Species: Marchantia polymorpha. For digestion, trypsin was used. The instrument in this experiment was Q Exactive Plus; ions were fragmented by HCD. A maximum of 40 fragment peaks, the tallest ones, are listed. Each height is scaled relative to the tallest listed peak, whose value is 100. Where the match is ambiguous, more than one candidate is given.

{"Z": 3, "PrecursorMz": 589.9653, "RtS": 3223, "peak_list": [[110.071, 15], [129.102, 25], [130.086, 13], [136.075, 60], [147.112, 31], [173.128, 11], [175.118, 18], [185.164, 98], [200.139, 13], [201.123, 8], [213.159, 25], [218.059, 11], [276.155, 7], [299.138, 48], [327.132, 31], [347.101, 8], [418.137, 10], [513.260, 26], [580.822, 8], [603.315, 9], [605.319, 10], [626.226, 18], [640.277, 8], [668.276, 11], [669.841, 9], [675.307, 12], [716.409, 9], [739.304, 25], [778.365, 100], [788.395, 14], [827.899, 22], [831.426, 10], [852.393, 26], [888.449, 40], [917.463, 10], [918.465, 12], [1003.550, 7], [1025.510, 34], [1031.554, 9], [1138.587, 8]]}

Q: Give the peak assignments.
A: 110.071 (immonium H) | 175.118 (y1) | 185.164 (a2) | 213.159 (b2) | 218.059 (internal GC[+57.0215]) | 347.101 (internal GC[+57.0215]E) | 418.137 (internal GC[+57.0215]EA) | 513.260 (y9++) | 603.315 (y5) | 605.319 (y11++) | 669.841 (y12++) | 716.409 (y6) | 778.365 (y14++) | 827.899 (y15++) | 831.426 (y7) | 888.449 (y8) | 1025.510 (y9) | 1138.587 (y10)

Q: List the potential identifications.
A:
* LVGC[+57.0215]EALHGDITQAQR (99%)